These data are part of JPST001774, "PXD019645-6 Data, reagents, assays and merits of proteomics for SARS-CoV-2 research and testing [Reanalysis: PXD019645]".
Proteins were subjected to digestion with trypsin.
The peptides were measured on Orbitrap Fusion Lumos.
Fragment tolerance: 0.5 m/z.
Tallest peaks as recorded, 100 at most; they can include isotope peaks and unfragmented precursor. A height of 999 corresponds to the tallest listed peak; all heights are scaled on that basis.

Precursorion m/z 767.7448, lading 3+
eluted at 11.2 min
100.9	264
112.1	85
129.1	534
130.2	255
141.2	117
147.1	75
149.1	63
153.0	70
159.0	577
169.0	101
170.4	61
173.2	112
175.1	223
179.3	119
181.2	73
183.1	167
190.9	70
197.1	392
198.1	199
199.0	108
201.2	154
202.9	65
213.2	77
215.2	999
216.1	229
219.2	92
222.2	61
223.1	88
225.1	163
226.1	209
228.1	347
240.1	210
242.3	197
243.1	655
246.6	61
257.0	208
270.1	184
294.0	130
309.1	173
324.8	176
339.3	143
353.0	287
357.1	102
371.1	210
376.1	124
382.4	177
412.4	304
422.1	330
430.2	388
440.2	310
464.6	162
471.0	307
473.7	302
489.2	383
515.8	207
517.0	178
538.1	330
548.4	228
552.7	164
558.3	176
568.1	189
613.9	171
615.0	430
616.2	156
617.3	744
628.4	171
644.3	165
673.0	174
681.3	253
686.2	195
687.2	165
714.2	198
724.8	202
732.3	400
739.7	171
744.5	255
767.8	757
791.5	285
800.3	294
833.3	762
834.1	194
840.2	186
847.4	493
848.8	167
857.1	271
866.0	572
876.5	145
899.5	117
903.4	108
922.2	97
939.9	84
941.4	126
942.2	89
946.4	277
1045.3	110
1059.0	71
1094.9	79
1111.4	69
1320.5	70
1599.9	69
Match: ELQSINQKWVELTDKLNSR
ID confidence: 0.99
Mass error: +0.0 ppm; Explained intensity: 36%; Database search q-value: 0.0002; Measured neutral mass: 2300.213 Da
Explained peaks: 215.2 a2, 833.3 y7, 617.3 y5, 243.1 b2, 159.0 imm. W, 866.0 y14(2+), 732.3 y6, 489.2 y4, 538.1 y9(2+), 473.7 y8(2+), 353.0 b3-H2O, 946.4 y8, 175.1 y1, 371.1 b3, 724.8 y18(3+), 834.1 y7 M+1, 309.1 y5(2+), 613.9 b10(2+), 644.3 y16(3+), 225.1 b2-H2O, 941.4 b8, 376.1 y3